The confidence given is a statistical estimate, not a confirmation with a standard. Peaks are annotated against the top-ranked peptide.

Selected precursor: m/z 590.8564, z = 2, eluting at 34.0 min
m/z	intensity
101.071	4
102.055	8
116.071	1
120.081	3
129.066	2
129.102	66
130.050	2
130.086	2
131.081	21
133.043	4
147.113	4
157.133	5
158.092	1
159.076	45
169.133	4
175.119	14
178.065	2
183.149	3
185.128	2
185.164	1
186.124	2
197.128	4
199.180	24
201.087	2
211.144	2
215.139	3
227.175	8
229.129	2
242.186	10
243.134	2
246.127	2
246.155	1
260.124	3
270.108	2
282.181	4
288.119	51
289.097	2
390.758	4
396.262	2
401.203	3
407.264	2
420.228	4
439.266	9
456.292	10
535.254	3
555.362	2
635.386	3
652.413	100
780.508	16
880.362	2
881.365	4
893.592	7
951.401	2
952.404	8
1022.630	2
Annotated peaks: y6 at 652.413 | b3 at 288.119 | b2 at 159.076 | a2 at 131.081 | y7 at 780.508 | y1 at 175.119 | y4 at 456.292 | LK internal at 242.186 | y4-NH3 at 439.266 | Imm-E at 102.055 | y8 at 893.592 | LA-CO internal at 157.133 | PV internal at 197.128 | y7²⁺ at 390.758 | PV-CO internal at 169.133 | PLA internal at 282.181 | b4 at 401.203 | y6-NH3 at 635.386 | PL-CO internal at 183.149 | a3 at 260.124 | EL-CO internal at 215.139 | PL internal at 211.144 | LA internal at 185.128 | y9 at 1022.630 | b3-H2O at 270.108 | AE internal at 201.087 | y5 at 555.362 | EL internal at 243.134 | y2-NH3 at 229.129 | PVPL internal at 407.264 | y2 at 246.155 | y1-NH3 at 158.092
Top candidate: SAELKPVPLAR (confident)
Modified residues: none | Calculated mass: 1179.6976 Da | Bond coverage: 8 of 10 | Protein: DUF2854 domain-containing protein (Synpcc7942_1497, Q31N42) | Order taken from the database: S1-A2, P8-L9

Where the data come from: Biological source: Synechococcus elongatus PCC 7942 = FACHB-805. The digestion used trypsin. Spectrometer: Q Exactive.